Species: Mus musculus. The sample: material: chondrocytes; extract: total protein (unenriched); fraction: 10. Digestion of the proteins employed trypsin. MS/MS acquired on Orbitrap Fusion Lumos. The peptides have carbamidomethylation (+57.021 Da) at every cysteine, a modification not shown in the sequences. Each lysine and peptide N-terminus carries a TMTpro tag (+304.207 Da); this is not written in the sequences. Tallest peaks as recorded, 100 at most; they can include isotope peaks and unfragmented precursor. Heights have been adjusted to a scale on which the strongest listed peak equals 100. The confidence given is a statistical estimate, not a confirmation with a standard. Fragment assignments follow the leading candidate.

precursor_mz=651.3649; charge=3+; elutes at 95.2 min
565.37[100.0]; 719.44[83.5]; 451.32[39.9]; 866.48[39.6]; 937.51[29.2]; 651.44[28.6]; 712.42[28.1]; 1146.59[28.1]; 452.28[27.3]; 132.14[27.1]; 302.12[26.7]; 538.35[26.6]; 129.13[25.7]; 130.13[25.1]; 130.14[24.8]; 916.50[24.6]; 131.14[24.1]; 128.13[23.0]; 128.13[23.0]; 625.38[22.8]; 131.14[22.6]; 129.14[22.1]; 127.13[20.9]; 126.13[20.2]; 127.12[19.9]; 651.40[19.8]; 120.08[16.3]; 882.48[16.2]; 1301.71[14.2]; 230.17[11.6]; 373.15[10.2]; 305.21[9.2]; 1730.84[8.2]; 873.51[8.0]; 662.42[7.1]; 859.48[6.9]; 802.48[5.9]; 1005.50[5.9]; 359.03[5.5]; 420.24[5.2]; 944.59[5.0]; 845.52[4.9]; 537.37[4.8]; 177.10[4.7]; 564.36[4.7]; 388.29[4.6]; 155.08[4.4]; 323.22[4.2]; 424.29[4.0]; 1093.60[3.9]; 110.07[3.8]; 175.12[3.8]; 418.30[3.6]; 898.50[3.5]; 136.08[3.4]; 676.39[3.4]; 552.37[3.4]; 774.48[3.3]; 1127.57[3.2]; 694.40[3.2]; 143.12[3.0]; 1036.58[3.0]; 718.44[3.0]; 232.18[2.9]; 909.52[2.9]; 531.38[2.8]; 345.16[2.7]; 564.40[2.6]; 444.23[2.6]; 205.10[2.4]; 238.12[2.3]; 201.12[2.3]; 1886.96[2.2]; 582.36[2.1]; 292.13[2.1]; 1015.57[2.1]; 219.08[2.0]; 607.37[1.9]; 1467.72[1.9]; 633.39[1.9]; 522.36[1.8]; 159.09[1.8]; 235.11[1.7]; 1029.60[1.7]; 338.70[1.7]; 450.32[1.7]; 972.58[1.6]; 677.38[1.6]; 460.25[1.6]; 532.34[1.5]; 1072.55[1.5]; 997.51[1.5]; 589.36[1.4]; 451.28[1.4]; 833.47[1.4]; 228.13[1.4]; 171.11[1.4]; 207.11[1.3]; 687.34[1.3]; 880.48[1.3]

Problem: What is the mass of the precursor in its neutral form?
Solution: 1951.073 Da = 3 × (m/z − 1.00728).

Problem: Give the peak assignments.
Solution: 120.08 imm F | 126.13 tag reporter | 127.12 tag reporter | 127.13 tag reporter | 128.13 tag reporter | 128.13 tag reporter | 129.13 tag reporter | 129.14 tag reporter | 130.13 tag reporter | 130.14 tag reporter | 131.14 tag reporter | 131.14 tag reporter | 132.14 tag reporter | 143.12 int. AV-CO | 155.08 int. PG | 171.11 int. AV | 177.10 int. GF-CO | 205.10 int. GF | 207.11 int. FS-CO | 219.08 int. M[Oxidation]A | 228.13 int. AVG | 235.11 int. FS | 292.13 int. GFS | 302.12 int. PGM[Oxidation] | 305.21 cleaved tag | 373.15 int. PGM[Oxidation]A | 424.29 a1 | 451.32 y1 | 452.28 b1 | 537.37 a2 | 538.35 y2 | 565.37 b2 | 607.37 y3-H2O | 625.38 y3 | 662.42 b3 | 694.40 y4-H2O | 712.42 y4 | 719.44 b4 | 802.48 b5-CH4SO | 859.48 y5 | 866.48 b5 | 873.51 b6-CH4SO | 898.50 y6-H2O | 909.52 a6 | 916.50 y6 | 937.51 b6 | 972.58 b7-CH4SO | 1015.57 y7 | 1029.60 b8-CH4SO | 1036.58 b7 | 1093.60 b8

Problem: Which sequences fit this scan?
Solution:
1. FLPGM[Oxidation]AVGFSSSK (prob. 99%)

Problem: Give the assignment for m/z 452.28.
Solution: The peak at m/z 452.28 is assigned to b1, which represents the first residue (F), charge 1+.

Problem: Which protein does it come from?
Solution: Spermidine synthase (Srm, Q64674), residues 136 to 148.